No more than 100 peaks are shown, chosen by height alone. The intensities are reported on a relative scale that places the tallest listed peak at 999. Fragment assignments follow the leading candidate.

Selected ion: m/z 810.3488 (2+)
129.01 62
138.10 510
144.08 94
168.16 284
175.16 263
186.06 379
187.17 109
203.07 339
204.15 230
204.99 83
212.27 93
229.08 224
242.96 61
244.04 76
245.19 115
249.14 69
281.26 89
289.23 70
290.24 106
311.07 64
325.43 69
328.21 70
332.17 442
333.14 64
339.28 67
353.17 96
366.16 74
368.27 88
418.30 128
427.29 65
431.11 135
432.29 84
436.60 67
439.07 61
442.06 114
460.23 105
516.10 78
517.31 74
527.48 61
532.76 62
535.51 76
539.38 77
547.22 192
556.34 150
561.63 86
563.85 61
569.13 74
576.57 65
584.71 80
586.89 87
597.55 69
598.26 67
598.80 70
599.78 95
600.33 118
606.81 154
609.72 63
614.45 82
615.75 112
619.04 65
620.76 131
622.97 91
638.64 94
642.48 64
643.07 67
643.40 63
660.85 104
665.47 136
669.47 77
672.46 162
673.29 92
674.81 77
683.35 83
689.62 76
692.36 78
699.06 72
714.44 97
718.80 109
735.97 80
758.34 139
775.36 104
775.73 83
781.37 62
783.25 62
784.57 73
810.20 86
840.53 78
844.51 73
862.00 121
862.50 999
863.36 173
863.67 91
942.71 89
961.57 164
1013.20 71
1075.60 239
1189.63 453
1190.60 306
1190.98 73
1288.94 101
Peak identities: 290.24 = y2; 418.30 = y3; 547.22 = y4; 775.36 = y6; 862.50 = y7; 961.57 = y8; 1075.60 = y9; 1189.63 = y10; 203.07 = b2; 332.17 = b3; 431.11 = b4; 758.34 = b7; 844.51 = y7-H2O; 642.48 = b6-NH3; 175.16 = y1 or a2; 863.36 = y7 iso1; 1190.60 = y10 iso1
Potential peptides:
* SDEVNNVSNNEQDR (secure, 99%)
Chemical formula: C61H98N22O30
Mass error: +0.7 ppm
Bonds covered: 10 of 13
Protein: Protein purity of essence isoform X1 (LOC412281, A0A7M7H1F1)
Position in protein: 1530-1543
Observed mass: 1618.683 Da

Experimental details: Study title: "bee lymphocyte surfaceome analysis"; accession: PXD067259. The sample was prepared from Apis mellifera. Recorded for this sample: material: hemocytes; extract: cell-surface tryptic shaving peptides. The peptides come from proteins digested with trypsin. Spectra were recorded on Orbitrap Exploris 240 using HCD fragmentation. Expect fragment mass errors of up to 0.5 m/z.